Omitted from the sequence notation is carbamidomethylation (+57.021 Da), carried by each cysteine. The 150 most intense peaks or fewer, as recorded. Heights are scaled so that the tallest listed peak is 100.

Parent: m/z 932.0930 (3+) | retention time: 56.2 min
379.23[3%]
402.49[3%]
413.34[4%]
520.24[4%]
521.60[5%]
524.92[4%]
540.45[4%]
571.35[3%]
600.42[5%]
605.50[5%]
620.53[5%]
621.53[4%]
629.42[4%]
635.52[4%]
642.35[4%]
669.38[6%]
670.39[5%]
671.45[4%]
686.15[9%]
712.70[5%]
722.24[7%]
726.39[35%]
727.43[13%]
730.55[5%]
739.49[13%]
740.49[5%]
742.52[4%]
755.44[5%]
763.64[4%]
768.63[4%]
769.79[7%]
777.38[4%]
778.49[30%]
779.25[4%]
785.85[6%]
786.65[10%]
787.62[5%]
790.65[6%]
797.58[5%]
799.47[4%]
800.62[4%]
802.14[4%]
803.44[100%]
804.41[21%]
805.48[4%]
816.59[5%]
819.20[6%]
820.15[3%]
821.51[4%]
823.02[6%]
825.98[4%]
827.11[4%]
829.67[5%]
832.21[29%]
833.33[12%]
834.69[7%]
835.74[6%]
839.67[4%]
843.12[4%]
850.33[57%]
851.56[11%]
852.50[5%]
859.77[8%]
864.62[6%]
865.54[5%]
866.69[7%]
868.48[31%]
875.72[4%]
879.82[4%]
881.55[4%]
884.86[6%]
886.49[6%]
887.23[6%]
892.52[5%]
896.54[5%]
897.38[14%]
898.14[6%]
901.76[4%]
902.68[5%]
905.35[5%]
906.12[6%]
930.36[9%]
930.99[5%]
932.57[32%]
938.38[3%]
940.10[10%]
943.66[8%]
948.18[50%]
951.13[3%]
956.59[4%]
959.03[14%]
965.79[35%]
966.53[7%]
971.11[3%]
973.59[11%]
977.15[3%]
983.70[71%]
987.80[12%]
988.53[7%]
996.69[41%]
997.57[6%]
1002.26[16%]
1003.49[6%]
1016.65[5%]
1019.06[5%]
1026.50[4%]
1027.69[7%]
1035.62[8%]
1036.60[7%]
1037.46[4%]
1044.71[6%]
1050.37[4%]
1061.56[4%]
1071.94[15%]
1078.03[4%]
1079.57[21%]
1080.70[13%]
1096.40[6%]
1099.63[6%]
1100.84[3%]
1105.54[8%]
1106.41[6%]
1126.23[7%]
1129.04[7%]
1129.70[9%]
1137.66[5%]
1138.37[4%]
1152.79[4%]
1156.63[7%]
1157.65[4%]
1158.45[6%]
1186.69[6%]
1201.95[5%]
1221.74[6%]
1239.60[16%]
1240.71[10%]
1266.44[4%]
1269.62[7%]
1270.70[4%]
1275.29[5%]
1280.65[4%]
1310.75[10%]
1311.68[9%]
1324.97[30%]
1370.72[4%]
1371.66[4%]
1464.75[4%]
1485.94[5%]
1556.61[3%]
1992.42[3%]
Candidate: unassigned

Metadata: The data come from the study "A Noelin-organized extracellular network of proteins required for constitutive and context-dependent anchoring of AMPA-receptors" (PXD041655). Species in the dataset: Mus musculus and Rattus norvegicus. Conditions of this sample: method: Orbitrap Elite, nanoLC-MS/MS, CID top-10, positive; genotype: wild type; treatment: affinity purification with anti-GluA1-4 antibody mix. The proteins had been digested by trypsin. The fragmentation method was CID. Fragment tolerance: 0.5 m/z.